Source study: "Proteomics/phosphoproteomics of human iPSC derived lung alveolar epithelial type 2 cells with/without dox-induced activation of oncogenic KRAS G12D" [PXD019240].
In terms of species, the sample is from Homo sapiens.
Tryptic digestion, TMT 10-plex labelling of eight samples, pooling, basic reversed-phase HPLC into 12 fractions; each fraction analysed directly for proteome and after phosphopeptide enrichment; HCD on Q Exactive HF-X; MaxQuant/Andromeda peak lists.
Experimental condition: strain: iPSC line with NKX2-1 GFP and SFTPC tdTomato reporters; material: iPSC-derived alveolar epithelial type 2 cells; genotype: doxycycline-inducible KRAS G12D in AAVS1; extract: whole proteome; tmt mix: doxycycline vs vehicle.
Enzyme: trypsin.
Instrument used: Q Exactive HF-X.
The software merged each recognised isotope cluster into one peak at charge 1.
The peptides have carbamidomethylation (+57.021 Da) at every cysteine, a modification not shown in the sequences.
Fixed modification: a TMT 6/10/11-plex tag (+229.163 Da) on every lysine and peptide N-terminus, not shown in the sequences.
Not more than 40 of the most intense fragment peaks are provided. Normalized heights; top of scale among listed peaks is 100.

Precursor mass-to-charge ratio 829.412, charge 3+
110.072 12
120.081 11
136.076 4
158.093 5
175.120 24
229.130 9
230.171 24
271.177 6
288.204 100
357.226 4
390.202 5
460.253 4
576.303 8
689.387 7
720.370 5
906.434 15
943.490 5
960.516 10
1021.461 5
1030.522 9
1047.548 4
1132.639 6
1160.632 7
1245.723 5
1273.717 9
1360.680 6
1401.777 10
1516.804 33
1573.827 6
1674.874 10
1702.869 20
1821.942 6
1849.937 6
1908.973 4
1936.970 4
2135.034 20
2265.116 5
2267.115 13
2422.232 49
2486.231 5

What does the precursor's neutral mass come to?
The value is 2485.214 Da, the product of (m/z − 1.00728) and 3.

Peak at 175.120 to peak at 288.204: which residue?
That is a gap of 113.084, so it matches leucine or isoleucine (L/I) (residue mass 113.084).

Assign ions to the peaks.
y1+ +R (175.120) | y2+ +L (288.204) | b1+ +C (390.202) | b3+ +SV (576.303) | b4+ +I (689.387) | b6+ +RD (960.516) | b7+ +S (1047.548) | b8+ +L (1160.632) | b9+ +L (1273.717) | b10+ +Q (1401.777) | b11+ +D (1516.804) | b12+ +G (1573.827) | b13+ +E (1702.869) | b14+ +F (1849.937) | b15+ +S (1936.970) | y1-NH3+ (158.093) | y2-NH3+ (271.177) | y6-CH4SO+ (720.370) | y8-CH4SO+ (906.434) | y9-CH4SO+ (1021.461) | b6-NH3+ (943.490) | b7-NH3+ (1030.522) | b17-CH4SO+ (2135.034) | a8+ (1132.639) | a9+ (1245.723) | a13+ (1674.874) | a14+ (1821.942) | a15+ (1908.973) | precursor+ (2486.231) | imm F (120.081) | tag ion (230.171)

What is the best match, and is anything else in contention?
CSVIRDSLLQDGEFSM[+15.9949]DLR - 99%

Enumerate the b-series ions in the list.
b1, b3, b4, b6, b7, b8, b9, b10, b11, b12, b13, b14 and b15.

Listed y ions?
y1 and y2.